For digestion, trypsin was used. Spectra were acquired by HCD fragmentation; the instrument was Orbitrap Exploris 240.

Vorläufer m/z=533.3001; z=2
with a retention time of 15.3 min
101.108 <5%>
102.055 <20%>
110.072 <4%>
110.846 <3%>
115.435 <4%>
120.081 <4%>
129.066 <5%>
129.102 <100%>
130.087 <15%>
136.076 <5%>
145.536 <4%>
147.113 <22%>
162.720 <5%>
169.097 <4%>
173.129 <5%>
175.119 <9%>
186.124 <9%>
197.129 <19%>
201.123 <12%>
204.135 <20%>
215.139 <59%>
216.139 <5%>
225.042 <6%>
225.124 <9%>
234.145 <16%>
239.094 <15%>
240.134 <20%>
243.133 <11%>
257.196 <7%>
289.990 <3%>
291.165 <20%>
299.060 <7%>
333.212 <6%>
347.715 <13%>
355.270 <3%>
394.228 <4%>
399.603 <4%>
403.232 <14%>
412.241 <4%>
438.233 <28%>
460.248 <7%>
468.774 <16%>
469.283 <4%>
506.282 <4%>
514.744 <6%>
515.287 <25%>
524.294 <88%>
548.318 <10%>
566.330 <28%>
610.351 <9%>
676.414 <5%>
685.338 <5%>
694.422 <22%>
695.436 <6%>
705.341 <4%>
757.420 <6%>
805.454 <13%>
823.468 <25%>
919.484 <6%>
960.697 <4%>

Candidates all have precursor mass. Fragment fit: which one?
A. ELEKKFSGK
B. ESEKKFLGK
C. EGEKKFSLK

A.

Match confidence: 99%
Ion assignments: y1 147.113; y2 204.135; y3 291.165; y4 438.233; y5 566.330; y6 694.422; y6(2+) 347.715; y7 823.468; y7(2+) 412.241; y8(2+) 468.774; b2 243.133; b8 919.484; b8(2+) 460.248; y1-H2O 129.102; y1-NH3 130.087; y2-H2O 186.124; y5-H2O 548.318; y6-H2O 676.414; y7-H2O 805.454; y7-H2O(2+) 403.232; b2-H2O 225.124; b5-H2O 610.351; b6-H2O 757.420; a1 102.055; a2 215.139; precursor-H2O(2+) 524.294; int. KK 257.196; imm. K 101.108; imm. F 120.081